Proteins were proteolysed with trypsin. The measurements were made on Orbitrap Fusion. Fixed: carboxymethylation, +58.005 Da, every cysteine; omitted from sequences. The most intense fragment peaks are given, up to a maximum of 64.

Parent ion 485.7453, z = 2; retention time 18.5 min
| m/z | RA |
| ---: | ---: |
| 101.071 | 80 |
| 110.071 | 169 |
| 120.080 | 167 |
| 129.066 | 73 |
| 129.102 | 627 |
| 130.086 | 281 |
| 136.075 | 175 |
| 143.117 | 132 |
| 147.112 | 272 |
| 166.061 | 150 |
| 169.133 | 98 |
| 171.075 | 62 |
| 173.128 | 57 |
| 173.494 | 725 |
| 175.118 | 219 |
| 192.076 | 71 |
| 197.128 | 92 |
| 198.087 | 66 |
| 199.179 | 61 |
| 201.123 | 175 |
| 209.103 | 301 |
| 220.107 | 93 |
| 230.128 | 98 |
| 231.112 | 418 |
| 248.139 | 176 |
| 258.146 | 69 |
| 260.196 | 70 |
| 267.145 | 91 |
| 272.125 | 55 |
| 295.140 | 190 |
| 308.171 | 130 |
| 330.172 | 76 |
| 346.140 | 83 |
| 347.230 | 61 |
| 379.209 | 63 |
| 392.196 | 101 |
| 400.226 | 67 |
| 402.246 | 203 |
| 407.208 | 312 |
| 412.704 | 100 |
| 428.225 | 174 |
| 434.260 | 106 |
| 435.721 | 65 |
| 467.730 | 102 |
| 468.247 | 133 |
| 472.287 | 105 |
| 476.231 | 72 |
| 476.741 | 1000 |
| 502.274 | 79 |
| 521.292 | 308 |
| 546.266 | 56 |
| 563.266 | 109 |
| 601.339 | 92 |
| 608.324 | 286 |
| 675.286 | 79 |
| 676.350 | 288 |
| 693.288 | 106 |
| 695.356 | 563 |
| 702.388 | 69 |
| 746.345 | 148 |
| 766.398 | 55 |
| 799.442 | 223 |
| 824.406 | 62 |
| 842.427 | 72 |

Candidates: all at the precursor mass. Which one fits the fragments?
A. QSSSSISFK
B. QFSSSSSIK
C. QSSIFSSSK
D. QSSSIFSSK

B fits best.

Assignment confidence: high
Explained peaks:
- 147.112: y1+
- 260.196: y2+
- 347.230: y3+
- 434.260: y4+
- 521.292: y5+
- 608.324: y6+
- 695.356: y7+
- 842.427: y8+
- 129.102: y1-H2O+
- 130.086: y1-NH3+
- 824.406: y8-H2O+
- 346.140: b3-NH3+
- 693.288: b7-H2O+
- 101.071: a1+
- 248.139: a2+
- 476.741: prec-H2O++
- 120.080: imm F
Further peaks fit a co-eluting peptide: AHVAFKPTVAQQR [z=3] - y1+ 175.118, b2+ 209.103, b3+ 308.171, b4+ 379.209, y4+ 502.274, y5+ 601.339, y6+ 702.388, y7+ 799.442